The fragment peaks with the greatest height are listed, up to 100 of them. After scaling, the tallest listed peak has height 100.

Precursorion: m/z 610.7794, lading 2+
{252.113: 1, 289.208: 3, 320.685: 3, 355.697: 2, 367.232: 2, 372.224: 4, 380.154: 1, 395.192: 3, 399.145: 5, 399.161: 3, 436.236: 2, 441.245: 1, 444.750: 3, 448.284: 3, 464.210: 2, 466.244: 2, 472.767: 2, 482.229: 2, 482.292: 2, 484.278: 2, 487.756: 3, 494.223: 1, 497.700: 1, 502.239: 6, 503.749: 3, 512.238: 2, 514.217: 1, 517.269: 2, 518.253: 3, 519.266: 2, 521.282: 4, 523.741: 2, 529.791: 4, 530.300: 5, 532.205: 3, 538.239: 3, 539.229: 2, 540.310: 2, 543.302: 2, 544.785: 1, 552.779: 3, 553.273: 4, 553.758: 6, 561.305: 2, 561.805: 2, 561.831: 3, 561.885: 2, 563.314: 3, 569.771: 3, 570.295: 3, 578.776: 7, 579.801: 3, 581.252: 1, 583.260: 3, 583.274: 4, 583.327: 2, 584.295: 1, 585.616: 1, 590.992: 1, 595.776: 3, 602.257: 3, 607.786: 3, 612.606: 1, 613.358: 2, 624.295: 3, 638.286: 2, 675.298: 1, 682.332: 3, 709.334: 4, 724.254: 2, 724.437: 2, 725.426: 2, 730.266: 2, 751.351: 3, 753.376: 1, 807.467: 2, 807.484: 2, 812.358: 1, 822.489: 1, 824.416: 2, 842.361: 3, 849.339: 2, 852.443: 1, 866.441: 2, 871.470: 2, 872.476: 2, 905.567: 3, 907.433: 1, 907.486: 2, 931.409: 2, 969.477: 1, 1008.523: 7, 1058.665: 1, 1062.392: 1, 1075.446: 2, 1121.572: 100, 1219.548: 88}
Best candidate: GGHM[Oxidation]IAVS[Phospho]PQK
Certainty: fairly confident
PTMs: oxidation on M4 and phosphorylation on S8; Monoisotopic mass: 1219.5421 Da; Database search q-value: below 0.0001; Protein: YEATS domain-containing protein 2 (YEATS2, Q9ULM3); Protein's organism: Homo sapiens; Measured neutral mass: 1219.544 Da; Residues the ladder does not order: P9-K11
Explained peaks:
ion	m/z
b3+	252.11
y3+	372.22
b4+	399.15
y8-H3PO4++	436.24
y4-H3PO4+	441.25
b5-H2O+	494.22
b5+	512.24
b6-CH4SO+	519.27
y4+	539.23
y5-H3PO4+	540.31
y9++	553.76
b6+	583.26
parent-NH3++	602.26
y5+	638.29
b7+	682.33
y6+	709.33
y7-H3PO4+	724.44
b8-H3PO4+	751.35
b8+	849.34
y8-H3PO4+	871.47
y9-H3PO4+	1008.52

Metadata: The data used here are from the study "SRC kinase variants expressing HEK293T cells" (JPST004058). The specimen is from Homo sapiens. Recorded for this sample: strain: HEK293T; material: cell lysate; extract: TiO2 phosphopeptide enrichment; genotype: GFP only (control). Protein cleavage by trypsin.